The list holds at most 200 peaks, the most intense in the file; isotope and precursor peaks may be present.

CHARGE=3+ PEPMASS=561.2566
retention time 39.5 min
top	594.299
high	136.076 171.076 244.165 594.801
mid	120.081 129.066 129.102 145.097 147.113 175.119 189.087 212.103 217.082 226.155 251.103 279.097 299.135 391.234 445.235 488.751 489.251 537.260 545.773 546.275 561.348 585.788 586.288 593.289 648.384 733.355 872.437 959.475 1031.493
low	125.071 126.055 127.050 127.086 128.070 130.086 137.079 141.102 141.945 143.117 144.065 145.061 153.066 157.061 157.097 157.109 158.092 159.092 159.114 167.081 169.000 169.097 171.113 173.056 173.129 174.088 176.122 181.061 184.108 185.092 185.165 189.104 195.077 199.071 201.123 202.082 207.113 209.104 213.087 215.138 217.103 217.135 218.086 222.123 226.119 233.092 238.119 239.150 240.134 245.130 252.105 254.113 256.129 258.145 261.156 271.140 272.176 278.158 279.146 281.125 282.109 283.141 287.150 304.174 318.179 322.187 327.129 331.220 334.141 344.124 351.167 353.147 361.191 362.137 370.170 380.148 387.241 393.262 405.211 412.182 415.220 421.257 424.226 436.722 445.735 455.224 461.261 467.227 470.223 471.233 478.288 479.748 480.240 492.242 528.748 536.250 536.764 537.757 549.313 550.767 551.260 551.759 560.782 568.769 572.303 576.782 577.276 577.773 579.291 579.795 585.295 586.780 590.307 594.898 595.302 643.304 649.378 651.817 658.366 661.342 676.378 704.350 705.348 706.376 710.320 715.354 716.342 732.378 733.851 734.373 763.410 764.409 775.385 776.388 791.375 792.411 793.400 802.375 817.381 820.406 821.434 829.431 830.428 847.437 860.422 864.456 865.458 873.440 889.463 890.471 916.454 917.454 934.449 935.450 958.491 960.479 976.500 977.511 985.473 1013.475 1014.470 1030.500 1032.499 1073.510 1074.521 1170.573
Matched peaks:
ion	m/z
immonium F	120.08
immonium Y	136.08
immonium Y 13C	137.08
int(PA-CO)	141.10
int(SP-CO)	157.10
y1-H2O	157.11
y1-NH3	158.09
int(SP-H2O)	167.08
int(PA)	169.10
int(NS-CO)	174.09
y1	175.12
y1 13C	176.12
int(PN-CO)	184.11
int(SP)	185.09
a2	189.09
b2-H2O	199.07
int(NS)	202.08
int(PN)	212.10
int(DP)	213.09
b2	217.08
b2 13C	218.09
int(SPA-H2O)	238.12
int(DY-CO)	251.10
int(DY-CO) 13C	252.11
int(SPA)	256.13
int(DY)	279.10
int(PNS-H2O)	281.13
int(PAN)	283.14
int(PNS)	299.14
int(FR)	304.17
int(DPN)	327.13
y2	331.22
y5^2	361.19
b3-H2O	362.14
int(NSPA)	370.17
b3	380.15
int(PANE)	412.18
y7-NH3^2	436.72
y7^2	445.24
y7^2 13C	445.74
y3-NH3	461.26
int(PNSPA)	467.23
y3	478.29
y8-H2O^2	479.75
y8-NH3^2	480.24
y8^2	488.75
y8^2 13C	489.25
y9-H2O^2	536.76
y9-NH3^2	537.26
y9-NH3^2 13C	537.76
y9^2	545.77
y9^2 13C	546.28
y10-H2O^2	585.30
y10-NH3^2	585.79
y10-NH3^2 13C	586.29
y4-NH3	590.31
y10^2	594.30
y10^2 13C	594.80
y10^2 13C2	595.30
y11-NH3^2	643.30
y11^2	651.82
y5-NH3	704.35
y5-NH3 13C	705.35
int(PANEFR)	715.35
y6-NH3	775.39
y6-NH3 13C	776.39
y6	792.41
y7-NH3	872.44
y7-NH3 13C	873.44
y7	889.46
y8-H2O	958.49
y8-NH3	959.48
y8-NH3 13C	960.48
y8	976.50
y9-NH3	1073.51
y9-NH3 13C	1074.52
y10-NH3	1170.57
Possible identities: {"TDYDPNSPANEFRR": "99%"}
Modified residues: none
Monoisotopic mass: 1680.7492 Da
Backbone bonds with an ion: 11 of 13
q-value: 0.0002
Neutral mass: 1680.748 Da
Residues whose order the peaks leave open: T1-D2, N10-E11
Probable second peptide in the scan: VLAHPASVDSITSSGNK (3+), giving y1 147.11, y2 261.16, y3 318.18, y4 405.21, b4 421.26, y5 492.24, y6 593.29, b7 676.38, y7 706.38, y8 793.40, b9 890.47, b10 977.51

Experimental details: Sample origin: Treponema denticola ATCC 35405. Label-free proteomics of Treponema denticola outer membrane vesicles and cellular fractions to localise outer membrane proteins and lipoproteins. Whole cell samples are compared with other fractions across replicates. Recorded for this sample: strain: ATCC 35405. The digesting enzyme was trypsin. Spectra were acquired on Q Exactive.